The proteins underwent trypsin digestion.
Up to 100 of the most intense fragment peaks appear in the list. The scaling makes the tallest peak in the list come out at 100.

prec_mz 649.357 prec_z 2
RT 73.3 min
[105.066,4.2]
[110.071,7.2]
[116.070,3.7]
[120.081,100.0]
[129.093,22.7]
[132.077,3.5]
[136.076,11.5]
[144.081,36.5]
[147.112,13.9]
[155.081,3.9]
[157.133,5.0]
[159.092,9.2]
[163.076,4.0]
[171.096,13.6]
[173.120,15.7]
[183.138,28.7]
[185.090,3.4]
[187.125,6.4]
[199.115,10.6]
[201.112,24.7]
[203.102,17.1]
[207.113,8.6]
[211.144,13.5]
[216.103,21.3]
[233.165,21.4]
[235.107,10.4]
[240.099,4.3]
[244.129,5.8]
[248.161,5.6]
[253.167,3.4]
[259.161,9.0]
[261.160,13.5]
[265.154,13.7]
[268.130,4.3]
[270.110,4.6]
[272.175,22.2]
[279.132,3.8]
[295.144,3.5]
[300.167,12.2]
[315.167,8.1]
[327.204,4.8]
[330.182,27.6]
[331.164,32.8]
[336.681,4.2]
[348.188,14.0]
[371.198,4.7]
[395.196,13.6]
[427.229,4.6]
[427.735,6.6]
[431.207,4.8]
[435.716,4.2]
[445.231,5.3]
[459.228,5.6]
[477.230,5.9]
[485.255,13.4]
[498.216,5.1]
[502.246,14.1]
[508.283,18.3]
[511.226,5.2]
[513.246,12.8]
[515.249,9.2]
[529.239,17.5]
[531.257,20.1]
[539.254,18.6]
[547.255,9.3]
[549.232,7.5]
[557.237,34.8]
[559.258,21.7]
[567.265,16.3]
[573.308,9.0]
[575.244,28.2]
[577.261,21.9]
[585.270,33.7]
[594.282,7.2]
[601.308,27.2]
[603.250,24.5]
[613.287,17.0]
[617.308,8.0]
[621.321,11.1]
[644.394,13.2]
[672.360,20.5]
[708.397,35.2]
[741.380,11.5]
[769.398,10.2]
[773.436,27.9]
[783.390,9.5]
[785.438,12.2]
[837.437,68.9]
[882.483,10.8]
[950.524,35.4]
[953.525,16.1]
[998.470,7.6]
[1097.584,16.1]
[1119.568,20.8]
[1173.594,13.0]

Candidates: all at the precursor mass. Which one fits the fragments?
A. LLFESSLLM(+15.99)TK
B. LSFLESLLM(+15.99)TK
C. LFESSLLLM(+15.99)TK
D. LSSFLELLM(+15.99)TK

Option: B; peptide: LSFLESLLM(+15.99)TK. Per candidate, the matched b and y ions number 5 for A, 9 for B, 6 for C and 5 for D.

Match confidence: 0.99
Marked peaks: {"147.112": "y1", "248.161": "y2", "395.196": "y3", "508.283": "y4", "708.397": "y6", "837.437": "y7", "950.524": "y8", "1097.584": "y9", "348.188": "b3", "644.394": "y6-CH4SO", "773.436": "y7-CH4SO", "330.182": "b3-H2O", "120.081": "imm. F"}